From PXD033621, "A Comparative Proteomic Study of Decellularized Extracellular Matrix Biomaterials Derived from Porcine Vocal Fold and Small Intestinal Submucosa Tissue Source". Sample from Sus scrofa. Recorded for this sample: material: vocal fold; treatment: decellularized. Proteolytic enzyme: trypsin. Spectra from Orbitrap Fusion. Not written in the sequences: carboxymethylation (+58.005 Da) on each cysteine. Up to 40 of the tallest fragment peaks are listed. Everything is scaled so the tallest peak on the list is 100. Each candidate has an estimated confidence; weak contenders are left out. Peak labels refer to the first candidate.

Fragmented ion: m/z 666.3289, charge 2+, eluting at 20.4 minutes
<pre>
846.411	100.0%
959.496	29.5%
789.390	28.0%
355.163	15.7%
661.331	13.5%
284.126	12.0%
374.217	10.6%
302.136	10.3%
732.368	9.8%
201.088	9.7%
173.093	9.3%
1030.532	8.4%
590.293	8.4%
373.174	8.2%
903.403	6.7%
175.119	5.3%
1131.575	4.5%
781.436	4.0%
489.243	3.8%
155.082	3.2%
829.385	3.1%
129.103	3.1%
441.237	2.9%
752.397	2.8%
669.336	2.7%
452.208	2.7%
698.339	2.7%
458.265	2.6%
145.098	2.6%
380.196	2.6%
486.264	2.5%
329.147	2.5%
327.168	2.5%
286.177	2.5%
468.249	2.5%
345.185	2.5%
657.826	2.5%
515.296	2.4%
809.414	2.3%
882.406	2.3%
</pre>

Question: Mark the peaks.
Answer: {"y9": 846.411, "y10": 959.496, "y8": 789.390, "b4-H2O": 355.163, "y6": 661.331, "b3-H2O": 284.126, "y3": 374.217, "b3": 302.136, "y7": 732.368, "b2": 201.088, "a2": 173.093, "y11": 1030.532, "y5": 590.293, "b4": 373.174, "y1": 175.119, "y12": 1131.575, "y4": 489.243, "y9-NH3": 829.385, "a5": 458.265, "b5": 486.264, "int(TAL)": 286.177, "b5-H2O": 468.249, "precursor-NH3^2+": 657.826}

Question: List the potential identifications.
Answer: AETALGGAATDAQR [almost certain, 99%]

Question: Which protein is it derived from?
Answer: Laminin subunit gamma-2 (LAMC2, A0A4X1TYB6), residues 991 to 1004 (not unique: other genes encoding it, 7).